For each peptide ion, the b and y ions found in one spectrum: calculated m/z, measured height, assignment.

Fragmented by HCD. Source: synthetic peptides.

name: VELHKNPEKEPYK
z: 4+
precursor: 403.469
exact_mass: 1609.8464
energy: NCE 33
mz_array: [407.229,147.113,310.176,423.891,445.735,664.366,229.118,635.333,536.271,890.462,240.134,461.586,566.803,1004.505,793.409,204.118,502.756,402.216,504.600,474.251,691.875,297.492,721.399]
intensity_array: [1.00,0.85,0.36,0.35,0.34,0.30,0.29,0.28,0.23,0.23,0.20,0.16,0.14,0.12,0.11,0.09,0.08,0.06,0.05,0.04,0.04,0.03,0.03]
ann: ["y_3+","y_1+","y_2+","y_10+++","y_7++","y_5+","b_2+","y_10++","y_4+","y_7+","b_4++","y_11+++","y_9++","y_8+","y_6+","y_3++","y_8++","b_10+++","y_12+++","b_8++","y_11++","y_7+++","b_6+"]

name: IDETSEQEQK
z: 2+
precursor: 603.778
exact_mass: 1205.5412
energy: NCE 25
mz_array: [978.437,229.118,1093.464,849.395,748.347,358.161,147.113,459.209,661.315,532.273,489.722,275.171,404.214,803.342,932.384,1060.443]
intensity_array: [1.00,0.97,0.89,0.87,0.82,0.37,0.24,0.24,0.22,0.18,0.17,0.11,0.11,0.05,0.05,0.05]
ann: ["y_8+","b_2+","y_9+","y_7+","y_6+","b_3+","y_1+","b_4+","y_5+","y_4+","y_8++","y_2+","y_3+","b_7+","b_8+","b_9+"]

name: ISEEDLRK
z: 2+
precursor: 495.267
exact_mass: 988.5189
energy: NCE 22
mz_array: [438.725,395.209,876.442,789.410,201.123,660.367,416.298,531.325,147.113,574.235,843.421,459.209,303.214,330.166,422.214]
intensity_array: [1.00,0.35,0.35,0.33,0.31,0.17,0.15,0.12,0.07,0.07,0.05,0.04,0.03,0.03,0.03]
ann: ["y_7++","y_6++","y_7+","y_6+","b_2+","y_5+","y_3+","y_4+","y_1+","b_5+","b_7+","b_4+","y_2+","b_3+","b_7++"]

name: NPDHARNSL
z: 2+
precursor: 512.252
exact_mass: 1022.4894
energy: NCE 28
mz_array: [455.230,697.374,132.102,349.191,560.315,812.401,406.704,446.705,212.103,489.278,219.134,327.130,909.454,110.071,403.189]
intensity_array: [1.00,0.70,0.35,0.30,0.28,0.24,0.21,0.15,0.13,0.10,0.07,0.07,0.05,0.04,0.03]
ann: ["y_8++","y_6+","y_1+","y_6++","y_5+","y_7+","y_7++","b_8++","b_2+","y_4+","y_2+","b_3+","y_8+","Imm-H","b_7++"]

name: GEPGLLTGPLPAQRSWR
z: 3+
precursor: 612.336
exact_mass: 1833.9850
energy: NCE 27
mz_array: [634.847,691.389,584.323,824.968,776.441,747.931,555.812,187.071,454.230,567.314,341.146,668.361,450.744]
intensity_array: [1.00,0.69,0.58,0.47,0.35,0.20,0.18,0.09,0.07,0.05,0.04,0.04,0.02]
ann: ["y_11++","y_12++","y_10++","y_15++","y_14++","y_13++","y_9++","b_2+","b_5+","b_6+","b_4+","b_7+","y_7++"]

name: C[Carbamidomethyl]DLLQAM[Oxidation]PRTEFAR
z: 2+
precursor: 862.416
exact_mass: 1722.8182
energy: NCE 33
mz_array: [389.149,175.119,276.065,724.888,393.224,502.233,438.738,630.292,876.469,246.156,623.315,701.329,522.267]
intensity_array: [1.00,0.67,0.67,0.44,0.37,0.22,0.19,0.11,0.11,0.07,0.07,0.07,0.04]
ann: ["b_3+","y_1+","b_2+","y_12++","y_3+","b_4+","y_7++","b_5+","y_7+","y_2+","y_5+","b_6+","y_4+"]

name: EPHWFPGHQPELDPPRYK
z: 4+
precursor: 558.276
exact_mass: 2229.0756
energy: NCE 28
mz_array: [330.695,557.798,660.383,563.330,550.241,227.103,785.857,668.667,147.113,364.162,494.725,511.932,671.802,697.309,767.394,775.410,560.955,728.344,988.442]
intensity_array: [1.00,0.28,0.24,0.14,0.07,0.05,0.05,0.03,0.02,0.02,0.02,0.02,0.02,0.02,0.02,0.02,0.01,0.01,0.01]
ann: ["y_5++","y_9++","y_5+","y_4+","b_4+","b_2+","b_13++","y_16+++","y_1+","b_3+","b_8++","y_13+++","b_11++","b_5+","y_13++","y_6+","y_14+++","b_12++","b_8+"]